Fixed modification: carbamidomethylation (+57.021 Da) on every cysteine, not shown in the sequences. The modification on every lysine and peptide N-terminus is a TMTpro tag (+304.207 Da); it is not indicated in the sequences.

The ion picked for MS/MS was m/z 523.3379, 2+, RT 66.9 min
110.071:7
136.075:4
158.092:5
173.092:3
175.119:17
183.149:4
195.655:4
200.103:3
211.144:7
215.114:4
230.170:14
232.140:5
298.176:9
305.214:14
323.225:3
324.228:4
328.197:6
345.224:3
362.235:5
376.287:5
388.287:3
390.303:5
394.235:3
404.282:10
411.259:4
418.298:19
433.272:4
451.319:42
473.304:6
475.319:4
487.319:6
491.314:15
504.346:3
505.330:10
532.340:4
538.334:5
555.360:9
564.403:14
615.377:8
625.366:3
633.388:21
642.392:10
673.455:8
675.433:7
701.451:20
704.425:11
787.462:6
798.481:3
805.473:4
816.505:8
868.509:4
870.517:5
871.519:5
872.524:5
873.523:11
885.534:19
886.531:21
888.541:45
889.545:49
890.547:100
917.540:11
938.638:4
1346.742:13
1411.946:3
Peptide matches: {"VSPLIGR": "confident, 98%"}
Modified residues: only the fixed ones
Formula: C41[13C]7H85N11[15N]2O12
Calculated mass: 1044.6616 Da
Explained intensity: 21%
Bonds covered: 5 of 6
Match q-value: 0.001
From protein: Sideroflexin-1 (Sfxn1, Q99JR1)
Position in protein: 172-178
Measured neutral mass: 1044.661 Da
Peaks accounted for:
110.071:7 ?
136.075:4 ?
158.092:5 y1-NH3
173.092:3 ?
175.119:17 y1
183.149:4 ?
195.655:4 ?
200.103:3 ?
211.144:7 ?
215.114:4 y2-NH3
230.170:14 ?
232.140:5 y2
298.176:9 ?
305.214:14 cleaved tag
323.225:3 ?
324.228:4 ?
328.197:6 y3-NH3
345.224:3 y3
362.235:5 ?
376.287:5 a1
388.287:3 ?
390.303:5 ?
394.235:3 ?
404.282:10 b1
411.259:4 ?
418.298:19 ?
433.272:4 ?
451.319:42 ?
473.304:6 b2-H2O
475.319:4 ?
487.319:6 ?
491.314:15 b2
504.346:3 ?
505.330:10 ?
532.340:4 ?
538.334:5 y5-NH3
555.360:9 y5
564.403:14 ?
615.377:8 ?
625.366:3 y6-NH3
633.388:21 ?
642.392:10 y6
673.455:8 a4
675.433:7 ?
701.451:20 b4
704.425:11 ?
787.462:6 ?
798.481:3 ?
805.473:4 ?
816.505:8 ?
868.509:4 ?
870.517:5 ?
871.519:5 ?
872.524:5 ?
873.523:11 ?
885.534:19 ?
886.531:21 ?
888.541:45 ?
889.545:49 ?
890.547:100 ?
917.540:11 ?
938.638:4 ?
1346.742:13 ?
1411.946:3 ?

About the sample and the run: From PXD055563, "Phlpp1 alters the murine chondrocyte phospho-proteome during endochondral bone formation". The sample originates from Mus musculus. Sample details: material: chondrocytes; extract: total protein (unenriched); fraction: 12. Protease: trypsin. MS instrument: Orbitrap Fusion Lumos.